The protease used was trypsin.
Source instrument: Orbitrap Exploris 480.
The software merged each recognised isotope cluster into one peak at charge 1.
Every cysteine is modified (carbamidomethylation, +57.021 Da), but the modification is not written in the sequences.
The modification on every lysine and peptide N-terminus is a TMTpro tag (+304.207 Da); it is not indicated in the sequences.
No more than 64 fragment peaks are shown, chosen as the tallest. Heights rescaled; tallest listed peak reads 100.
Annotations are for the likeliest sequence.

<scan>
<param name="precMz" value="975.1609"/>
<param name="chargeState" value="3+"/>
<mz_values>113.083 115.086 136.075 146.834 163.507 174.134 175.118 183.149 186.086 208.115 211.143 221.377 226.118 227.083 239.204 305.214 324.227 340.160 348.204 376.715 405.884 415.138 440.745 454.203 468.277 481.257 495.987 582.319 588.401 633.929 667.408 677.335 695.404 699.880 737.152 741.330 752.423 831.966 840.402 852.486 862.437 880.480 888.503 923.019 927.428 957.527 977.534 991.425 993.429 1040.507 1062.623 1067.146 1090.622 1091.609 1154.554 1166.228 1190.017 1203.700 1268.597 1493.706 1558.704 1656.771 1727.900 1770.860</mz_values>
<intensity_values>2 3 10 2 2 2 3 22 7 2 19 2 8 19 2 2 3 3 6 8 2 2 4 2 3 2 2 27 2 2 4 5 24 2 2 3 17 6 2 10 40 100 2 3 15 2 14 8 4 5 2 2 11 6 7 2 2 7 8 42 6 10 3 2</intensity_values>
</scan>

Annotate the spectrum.
- imm. Y, 136.075
- y1, 175.118
- internal PL-CO, 183.149
- internal GQ, 186.086
- internal PL, 211.143
- internal QP, 226.118
- whole tag, 305.214
- internal PLI, 324.227
- internal PQN, 340.160
- internal PQNN, 454.203
- b1, 468.277
- b2, 582.319
- a3, 667.408
- y6-CH4SO, 677.335
- b3, 695.404
- y6, 741.330
- b4, 752.423
- y7-CH4SO, 840.402
- a5, 852.486
- b5, 880.480
- y8-CH4SO, 927.428
- b6, 977.534
- y8, 991.425
- y9-CH4SO, 1040.507
- a7, 1062.623
- b7, 1090.622
- y10-CH4SO, 1154.554
- b8, 1203.700
- y11-CH4SO, 1268.597
- y13-CH4SO, 1493.706
- y14-CH4SO, 1656.771

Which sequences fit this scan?
YNIGQPLIYPQNNLSYTGNFM(ox)R
Confidence: 0.99

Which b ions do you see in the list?
b1, b2, b3, b4, b5, b6, b7 and b8.

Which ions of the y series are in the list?
y1, y6 and y8.